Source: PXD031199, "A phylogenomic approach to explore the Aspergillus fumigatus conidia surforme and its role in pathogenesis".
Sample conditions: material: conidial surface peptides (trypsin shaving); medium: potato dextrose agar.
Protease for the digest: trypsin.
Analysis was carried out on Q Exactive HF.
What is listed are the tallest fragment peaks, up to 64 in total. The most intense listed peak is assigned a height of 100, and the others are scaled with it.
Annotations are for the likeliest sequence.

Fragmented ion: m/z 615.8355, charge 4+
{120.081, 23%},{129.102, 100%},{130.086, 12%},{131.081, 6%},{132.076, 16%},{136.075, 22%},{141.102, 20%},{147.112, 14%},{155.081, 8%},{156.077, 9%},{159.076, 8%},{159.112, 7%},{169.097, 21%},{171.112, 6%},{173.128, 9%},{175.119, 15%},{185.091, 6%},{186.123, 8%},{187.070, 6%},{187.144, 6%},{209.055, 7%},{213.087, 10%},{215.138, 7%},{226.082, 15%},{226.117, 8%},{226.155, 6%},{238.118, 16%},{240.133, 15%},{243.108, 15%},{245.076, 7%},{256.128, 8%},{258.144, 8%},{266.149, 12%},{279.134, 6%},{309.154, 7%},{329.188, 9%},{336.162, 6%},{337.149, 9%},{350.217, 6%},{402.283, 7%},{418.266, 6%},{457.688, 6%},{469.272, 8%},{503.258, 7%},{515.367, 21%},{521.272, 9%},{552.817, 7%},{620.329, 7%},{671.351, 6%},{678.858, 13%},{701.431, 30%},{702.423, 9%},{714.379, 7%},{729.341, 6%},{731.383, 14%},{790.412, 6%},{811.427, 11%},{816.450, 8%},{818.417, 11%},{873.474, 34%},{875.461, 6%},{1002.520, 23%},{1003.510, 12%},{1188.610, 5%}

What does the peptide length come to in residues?
Residues: 24.

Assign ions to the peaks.
y1 147.112, y3 402.283, y4 515.367, y6 701.431, y7 816.450, y8 873.474, y9 1002.520, y11 1188.610, y13(2+) 678.858, y14(2+) 714.379, y16(2+) 811.427, b2 243.108, b11(2+) 552.817, y1-H2O 129.102, y1-NH3 130.086, b2-NH3 226.082, b4-NH3(2+) 226.117, int. PAS-H2O 238.118, int. APA 240.133, int. PAS 256.128, int. ASV 258.144, int. PPA 266.149, int. PAKAT 469.272, int. PPAPAS 521.272

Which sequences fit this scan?
NQKPAKATPPAPASVEGDGEIRVK - 0.99

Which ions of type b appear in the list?
b2 and b11.

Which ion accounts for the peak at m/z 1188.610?
The peak at m/z 1188.610 is y11: the last 11 residues (SVEGDGEIRVK), charge 1+.

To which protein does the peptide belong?
Eukaryotic translation initiation factor 5B (ALT_8698, A0AAN4PRT9, Aspergillus lentulus), residues 107 to 130 (not unique: other genes encoding it, 1).

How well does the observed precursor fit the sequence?
We calculate m/z 615.8356, so the error is -0.1 ppm.